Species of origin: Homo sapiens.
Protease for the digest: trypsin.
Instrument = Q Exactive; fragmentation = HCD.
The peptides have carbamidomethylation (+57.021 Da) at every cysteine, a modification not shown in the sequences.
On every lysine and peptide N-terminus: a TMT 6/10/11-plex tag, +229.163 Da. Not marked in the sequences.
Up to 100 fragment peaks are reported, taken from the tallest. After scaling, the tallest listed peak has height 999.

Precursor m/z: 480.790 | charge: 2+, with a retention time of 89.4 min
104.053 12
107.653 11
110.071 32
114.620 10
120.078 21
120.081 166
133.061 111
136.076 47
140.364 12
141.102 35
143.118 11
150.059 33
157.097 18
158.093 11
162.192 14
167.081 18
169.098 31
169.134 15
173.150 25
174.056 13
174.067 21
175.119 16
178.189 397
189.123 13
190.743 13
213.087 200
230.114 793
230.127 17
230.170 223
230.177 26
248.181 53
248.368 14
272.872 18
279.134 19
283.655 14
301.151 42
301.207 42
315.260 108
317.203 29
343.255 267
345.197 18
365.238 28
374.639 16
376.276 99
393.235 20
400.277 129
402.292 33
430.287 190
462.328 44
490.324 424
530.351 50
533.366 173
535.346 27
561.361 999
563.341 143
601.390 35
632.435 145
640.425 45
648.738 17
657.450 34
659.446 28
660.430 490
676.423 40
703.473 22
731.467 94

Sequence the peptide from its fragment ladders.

The 2+ precursor ion, m/z 480.790, has neutral mass 959.565 Da.

y ladder, starting at 19.018 for water plus a proton, read from the C-terminus:
y1 133.061: +114.043 = N
y2 230.114: +97.053 = P
y3 301.151: +71.037 = A
Delta mass, final y ion to intact peptide (MH+): 659.42 = a gap, left open

b series, read from the N-terminus, beginning at a proton (1.007):
b1 343.255: +342.248 = L/I with the terminal +229.16
b2 490.324: +147.069 = F
b3 561.361: +71.037 = A
b4 660.430: +99.069 = V
b5 731.467: +71.037 = A
Subtract the last b ion from the whole peptide (MH+, less water): 211.10 = maybe N + P; order not shown

Match = LFAVAPN, mass (calc.) = 959.564 Da. Note that the steps do not separate L from I.

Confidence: 95%
Fragment annotation: 120.081: imm. F, 133.061: y1, 141.102: internal AP-28, 169.098: internal AP, 213.087: y2-17, 230.114: y2, 230.170: whole tag, 301.151: y3, 315.260: a1, 343.255: b1, 462.328: a2, 490.324: b2, 533.366: a3, 561.361: b3, 632.435: a4, 660.430: b4, 703.473: a5, 731.467: b5